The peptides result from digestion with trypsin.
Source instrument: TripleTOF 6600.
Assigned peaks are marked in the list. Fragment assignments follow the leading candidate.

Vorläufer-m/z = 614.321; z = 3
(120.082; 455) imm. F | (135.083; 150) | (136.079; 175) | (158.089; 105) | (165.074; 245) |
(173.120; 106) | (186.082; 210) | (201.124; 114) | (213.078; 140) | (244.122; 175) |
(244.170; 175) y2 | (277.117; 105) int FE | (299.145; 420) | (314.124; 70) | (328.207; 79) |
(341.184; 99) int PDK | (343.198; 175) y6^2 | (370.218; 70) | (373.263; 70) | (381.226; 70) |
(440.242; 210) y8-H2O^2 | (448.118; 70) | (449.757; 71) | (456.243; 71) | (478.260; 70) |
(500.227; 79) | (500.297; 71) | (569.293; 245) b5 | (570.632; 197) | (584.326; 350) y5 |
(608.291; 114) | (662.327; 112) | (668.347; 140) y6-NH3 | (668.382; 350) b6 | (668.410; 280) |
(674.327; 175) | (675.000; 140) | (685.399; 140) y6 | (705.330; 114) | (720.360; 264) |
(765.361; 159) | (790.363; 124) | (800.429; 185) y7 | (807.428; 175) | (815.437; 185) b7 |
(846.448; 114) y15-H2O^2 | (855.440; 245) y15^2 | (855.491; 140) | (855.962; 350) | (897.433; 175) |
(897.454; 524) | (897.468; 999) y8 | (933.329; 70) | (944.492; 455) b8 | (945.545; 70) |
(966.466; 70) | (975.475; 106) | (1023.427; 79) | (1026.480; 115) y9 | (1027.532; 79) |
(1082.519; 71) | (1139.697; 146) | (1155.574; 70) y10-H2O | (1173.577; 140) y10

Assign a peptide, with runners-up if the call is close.
MPVLQVFEPDTPDKPK (confidence 99%)

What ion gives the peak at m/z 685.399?
That peak, m/z 685.399, is y6: the last 6 residues (TPDKPK), charge 1+.

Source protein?
Glutathione S-transferase protein (X801_07678, A0A1S8WPV2), residues 53 to 68; it is shared, with other genes numbering 1.

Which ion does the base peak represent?
m/z 897.468 is assigned as y8, that is, the last 8 residues (PDTPDKPK), charge 1+.